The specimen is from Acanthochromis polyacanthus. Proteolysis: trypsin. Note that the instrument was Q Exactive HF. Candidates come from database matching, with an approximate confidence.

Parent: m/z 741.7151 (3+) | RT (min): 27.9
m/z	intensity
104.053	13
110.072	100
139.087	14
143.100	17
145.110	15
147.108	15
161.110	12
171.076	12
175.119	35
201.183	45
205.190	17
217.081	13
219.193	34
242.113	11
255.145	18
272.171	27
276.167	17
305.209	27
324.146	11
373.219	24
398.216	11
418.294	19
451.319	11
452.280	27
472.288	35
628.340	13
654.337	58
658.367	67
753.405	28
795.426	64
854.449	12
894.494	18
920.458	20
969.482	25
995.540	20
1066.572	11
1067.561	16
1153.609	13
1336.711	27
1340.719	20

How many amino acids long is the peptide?
Length: 17 residues.

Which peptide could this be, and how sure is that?
(itraq8)-FSDVTDTSATVHWVTPR (firm)

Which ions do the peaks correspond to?
immonium H at 110.072 | y5+ at 658.367 | y6+ at 795.426 | b3+ at 654.337 | y4+ at 472.288 | y1+ at 175.119 | b4+ at 753.405 | b1+ at 452.280 | y2+ at 272.171 | b6+ at 969.482 | y3+ at 373.219 | y8+ at 995.540 | y7+ at 894.494 | y2-NH3+ at 255.145 | TD internal at 217.081 | y10+ at 1153.609 | b5+ at 854.449 | HW internal at 324.146 | y9+ at 1066.572 | y6++ at 398.216

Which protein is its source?
Tenascin Cb (A0A3Q1F8K3), residues 1119 to 1135; the same sequence is also encoded elsewhere (other genes: 1).

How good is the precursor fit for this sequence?
The error is -1.8 ppm, given a calculated m/z of 741.7164.